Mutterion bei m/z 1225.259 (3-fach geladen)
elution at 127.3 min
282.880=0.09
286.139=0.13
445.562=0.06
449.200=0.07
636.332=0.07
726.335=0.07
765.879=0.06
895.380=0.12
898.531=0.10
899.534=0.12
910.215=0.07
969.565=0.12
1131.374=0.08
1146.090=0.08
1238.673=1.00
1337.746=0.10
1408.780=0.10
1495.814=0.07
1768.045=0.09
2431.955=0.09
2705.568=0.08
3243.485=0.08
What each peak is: y9 = 898.531, y10 +A = 969.565, y13 +PGD = 1238.673, y14 +V = 1337.746, y15 +A = 1408.780, y16 +S = 1495.814, b3 +DVA = 286.139, b4 +Y = 449.200, b16-NH3++ = 895.380
Interpretation: DVAYMGNDKPDVNC(cam)LNMAGLSAVPGDAPVVAINASK (tentative)
Observed mass: 3672.755 Da

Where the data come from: Taxonomy: Sparus aurata. Digestion was done with trypsin. Mass spectrometer: Q Exactive.